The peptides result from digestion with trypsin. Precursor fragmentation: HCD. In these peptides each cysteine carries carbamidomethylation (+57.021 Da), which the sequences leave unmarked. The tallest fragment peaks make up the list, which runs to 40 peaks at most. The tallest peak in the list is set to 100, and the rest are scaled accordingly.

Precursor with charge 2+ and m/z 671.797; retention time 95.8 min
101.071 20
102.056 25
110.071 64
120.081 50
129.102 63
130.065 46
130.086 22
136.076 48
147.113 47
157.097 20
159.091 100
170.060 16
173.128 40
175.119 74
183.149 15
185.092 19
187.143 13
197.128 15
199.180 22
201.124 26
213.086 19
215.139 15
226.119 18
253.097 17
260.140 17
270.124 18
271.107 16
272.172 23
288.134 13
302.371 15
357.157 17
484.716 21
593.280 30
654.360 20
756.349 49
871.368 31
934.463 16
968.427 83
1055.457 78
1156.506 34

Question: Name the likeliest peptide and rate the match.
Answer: WTSPDYTMWR
Confidence: 0.99

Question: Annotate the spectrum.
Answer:
  175.119 y1
  593.280 y4
  756.349 y5
  871.368 y6
  968.427 y7
  484.716 y7++
  1055.457 y8
  1156.506 y9
  288.134 b2
  270.124 b2-H2O
  357.157 b3-H2O
  260.140 a2
  157.097 internal-SP-CO
  185.092 internal-SP
  213.086 internal-PD
  136.076 imm Y
  159.091 imm W

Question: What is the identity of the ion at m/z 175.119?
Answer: The m/z 175.119 peak is y1, meaning the last residue (R), charge 1+.

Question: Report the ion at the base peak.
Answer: Identity of m/z 159.091: imm W - the immonium ion of tryptophan.

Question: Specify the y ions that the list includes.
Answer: y1, y4, y5, y6, y7, y8 and y9.